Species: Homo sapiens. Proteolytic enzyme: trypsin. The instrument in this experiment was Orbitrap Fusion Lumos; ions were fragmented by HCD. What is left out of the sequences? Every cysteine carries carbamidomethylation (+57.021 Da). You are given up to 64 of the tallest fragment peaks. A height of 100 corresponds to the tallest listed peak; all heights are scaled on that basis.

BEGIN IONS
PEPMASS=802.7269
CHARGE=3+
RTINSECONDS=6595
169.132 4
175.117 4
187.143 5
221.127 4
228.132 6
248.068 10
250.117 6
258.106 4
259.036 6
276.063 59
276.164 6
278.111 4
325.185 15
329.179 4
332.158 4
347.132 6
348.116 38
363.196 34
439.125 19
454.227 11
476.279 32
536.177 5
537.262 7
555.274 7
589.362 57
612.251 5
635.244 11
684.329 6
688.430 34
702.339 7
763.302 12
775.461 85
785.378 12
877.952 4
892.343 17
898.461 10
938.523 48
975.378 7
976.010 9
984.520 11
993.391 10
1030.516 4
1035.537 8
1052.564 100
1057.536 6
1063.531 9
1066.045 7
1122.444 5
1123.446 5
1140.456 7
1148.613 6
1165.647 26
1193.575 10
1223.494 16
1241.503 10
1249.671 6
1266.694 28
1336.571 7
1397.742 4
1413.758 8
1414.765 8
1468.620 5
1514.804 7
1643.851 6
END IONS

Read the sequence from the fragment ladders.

The 3+ precursor ion, m/z 802.7269, has neutral mass 2405.159 Da.

y series | from C-terminus | start H2O + H+ (19.018):
y1 175.117: +156.099 = R
y2 276.164: +101.047 = T
y3 363.196: +87.032 = S
y4 476.279: +113.083 = L/I
y5 589.362: +113.083 = L/I
y6 688.430: +99.068 = V
y7 775.461: +87.031 = S
y8 938.523: +163.062 = Y
y9 1052.564: +114.041 = N
y10 1165.647: +113.083 = L/I
y11 1266.694: +101.047 = T
y12 1413.758: +147.064 = F
y13 1514.804: +101.046 = T
y14 1643.851: +129.047 = E
What is left from the last y ion to MH+: 762.32 = a gap that this step does not resolve

The b-ion series, read from the N-terminus, with a start of 1.007 (one proton):
b2 276.063: +275.056 = a gap (could be C(+57.02) + D, in either order)
b3 439.125: +163.062 = Y
b4 536.177: +97.052 = P
b5 635.244: +99.067 = V
b6 763.302: +128.058 = Q
b7 892.343: +129.041 = E
b8 993.391: +101.048 = T
b9 1140.456: +147.065 = F
b10 1241.503: +101.047 = T
b12 1468.620: +227.117 = a gap (could be L/I + N, or Q + V, in either order)

What the steps support is [275.056]YPVQETFTLNYSVLLSTR; they leave the rest open. Read L as L or I.

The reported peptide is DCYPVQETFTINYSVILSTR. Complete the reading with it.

275.056: DC(cam), 275.058 by calculation
The whole peptide comes to 2405.157 Da, against 2405.159 measured.

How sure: confident, 99%
Explained peaks: y1 = 175.117, int. VQ = 228.132, a2 = 248.068, int. NY-CO = 250.117, int. QE = 258.106, b2 = 276.063, y2 = 276.164, int. NY = 278.111, int. PVQ = 325.185, int. TIN = 329.179, y3 = 363.196, b3 = 439.125, int. PVQE = 454.227, y4 = 476.279, b4 = 536.177, int. PVQET = 555.274, y5 = 589.362, b5 = 635.244, y6 = 688.430, int. PVQETF = 702.339, b6 = 763.302, y7 = 775.461, y15-NH3 2+ = 877.952, b7 = 892.343, y8 = 938.523, b8-H2O = 975.378, y17-NH3 2+ = 976.010, y17 2+ = 984.520, b8 = 993.391, y9-NH3 = 1035.537, y9 = 1052.564, y18-NH3 2+ = 1057.536, y18 2+ = 1066.045, b9-H2O = 1122.444, b9-H2O 13C = 1123.446, b9 = 1140.456, y10-NH3 = 1148.613, y10 = 1165.647, b10-H2O = 1223.494, b10 = 1241.503, y11-NH3 = 1249.671, y11 = 1266.694, b11-H2O = 1336.571, y12 = 1413.758, y12 13C = 1414.765, b12 = 1468.620, y13 = 1514.804, y14 = 1643.851